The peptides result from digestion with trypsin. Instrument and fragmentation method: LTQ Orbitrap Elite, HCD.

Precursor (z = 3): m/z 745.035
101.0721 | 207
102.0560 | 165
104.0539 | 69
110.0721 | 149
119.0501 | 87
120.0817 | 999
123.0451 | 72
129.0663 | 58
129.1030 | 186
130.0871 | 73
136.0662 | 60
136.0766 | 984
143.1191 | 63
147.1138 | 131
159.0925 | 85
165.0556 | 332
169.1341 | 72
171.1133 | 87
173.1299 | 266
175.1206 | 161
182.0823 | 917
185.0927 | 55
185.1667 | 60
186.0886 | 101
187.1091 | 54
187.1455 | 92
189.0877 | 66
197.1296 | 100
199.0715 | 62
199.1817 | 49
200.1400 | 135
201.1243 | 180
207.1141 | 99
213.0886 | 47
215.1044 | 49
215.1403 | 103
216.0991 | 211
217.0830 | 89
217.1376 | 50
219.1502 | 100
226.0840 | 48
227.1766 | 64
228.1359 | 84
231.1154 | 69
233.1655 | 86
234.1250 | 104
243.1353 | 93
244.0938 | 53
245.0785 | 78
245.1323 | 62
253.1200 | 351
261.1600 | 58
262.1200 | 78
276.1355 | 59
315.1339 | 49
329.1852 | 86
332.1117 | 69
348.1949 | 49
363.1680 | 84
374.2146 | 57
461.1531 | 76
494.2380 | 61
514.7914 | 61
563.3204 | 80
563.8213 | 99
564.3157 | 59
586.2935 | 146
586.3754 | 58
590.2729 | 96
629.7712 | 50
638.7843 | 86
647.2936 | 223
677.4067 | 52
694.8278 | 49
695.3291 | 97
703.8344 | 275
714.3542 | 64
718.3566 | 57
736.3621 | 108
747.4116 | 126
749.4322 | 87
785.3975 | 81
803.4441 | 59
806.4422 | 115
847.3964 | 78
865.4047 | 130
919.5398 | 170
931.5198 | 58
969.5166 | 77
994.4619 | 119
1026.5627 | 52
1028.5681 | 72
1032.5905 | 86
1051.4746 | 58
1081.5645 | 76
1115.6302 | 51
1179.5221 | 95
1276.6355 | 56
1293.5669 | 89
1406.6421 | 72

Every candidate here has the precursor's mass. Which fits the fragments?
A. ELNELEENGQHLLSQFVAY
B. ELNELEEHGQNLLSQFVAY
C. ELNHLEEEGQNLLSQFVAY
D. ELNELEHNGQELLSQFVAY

The answer is C. The number of matched b and y ions is 8 for A, 12 for B, 15 for C and 9 for D.

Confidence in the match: 0.99
Interpreted peaks:
immonium Q 101.0721
a1+ 102.0560
immonium H 110.0721
immonium F 120.0817
immonium Y 136.0766
VA-CO internal 143.1191
VA internal 171.1133
LS-CO internal 173.1299
y1+ 182.0823
GQ internal 186.0886
LL-CO internal 199.1817
LN-CO internal 200.1400
LS internal 201.1243
a2+ 215.1403
SQ internal 216.0991
LL internal 227.1766
LN internal 228.1359
b2+ 243.1353
y2+ 253.1200
QF internal 276.1355
EGQ internal 315.1339
a3+ 329.1852
SQF internal 363.1680
b4+ 494.2380
b10++ 590.2729
b11-NH3++ 638.7843
b11++ 647.2936
b12-H2O++ 694.8278
b12-NH3++ 695.3291
b12++ 703.8344
y6+ 714.3542
b6-H2O+ 718.3566
b6+ 736.3621
b7-H2O+ 847.3964
b7+ 865.4047
b8+ 994.4619
b9+ 1051.4746
b10+ 1179.5221
b11+ 1293.5669
b12+ 1406.6421